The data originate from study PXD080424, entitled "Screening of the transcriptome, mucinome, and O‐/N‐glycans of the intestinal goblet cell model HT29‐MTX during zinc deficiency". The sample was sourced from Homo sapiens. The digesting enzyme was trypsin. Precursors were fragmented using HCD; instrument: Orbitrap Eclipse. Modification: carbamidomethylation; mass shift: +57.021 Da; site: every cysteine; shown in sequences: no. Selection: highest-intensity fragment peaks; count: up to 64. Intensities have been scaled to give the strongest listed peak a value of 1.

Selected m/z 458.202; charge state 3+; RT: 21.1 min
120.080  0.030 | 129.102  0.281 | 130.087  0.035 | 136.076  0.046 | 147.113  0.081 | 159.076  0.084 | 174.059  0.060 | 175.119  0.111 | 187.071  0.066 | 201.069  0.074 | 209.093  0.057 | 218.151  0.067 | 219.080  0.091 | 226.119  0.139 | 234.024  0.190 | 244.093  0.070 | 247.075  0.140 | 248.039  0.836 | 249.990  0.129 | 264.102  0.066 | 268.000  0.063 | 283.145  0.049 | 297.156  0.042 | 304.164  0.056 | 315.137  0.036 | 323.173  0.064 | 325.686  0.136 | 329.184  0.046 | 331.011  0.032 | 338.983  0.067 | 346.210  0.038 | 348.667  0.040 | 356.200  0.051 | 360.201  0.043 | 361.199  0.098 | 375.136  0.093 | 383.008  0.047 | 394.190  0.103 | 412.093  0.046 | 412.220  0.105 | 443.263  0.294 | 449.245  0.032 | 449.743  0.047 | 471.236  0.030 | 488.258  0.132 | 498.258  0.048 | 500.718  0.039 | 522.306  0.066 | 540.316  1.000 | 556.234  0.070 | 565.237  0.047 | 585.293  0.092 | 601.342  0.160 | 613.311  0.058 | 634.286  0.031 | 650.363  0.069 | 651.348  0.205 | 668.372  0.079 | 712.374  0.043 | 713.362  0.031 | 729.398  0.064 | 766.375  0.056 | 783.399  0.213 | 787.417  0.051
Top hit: DKEGDDQSHWR (90%)
Molecular formula: C56H81N19O22
Explained intensity: 10%
Bonds covered: 6 of 10
Source protein: Carbonic anhydrase 9 (CA9, Q16790)
Location: 132-142
Species: Homo sapiens
Measured neutral mass: 1371.584 Da
Peaks accounted for: 175.119 = y1+; 226.119 = b2-H2O+; 348.667 = y5-NH3++; 361.199 = y2+; 498.258 = y3+; 500.718 = y8++; 556.234 = y9-H2O++; 565.237 = y9++; 585.293 = y4+
Likely also present: MDQPPQAK [z=2] - 147.113 = y1+; 218.151 = y2+; 247.075 = b2+; 346.210 = y3+; 375.136 = b3+; 443.263 = y4+; 540.316 = y5+; 668.372 = y6+; 783.399 = y7+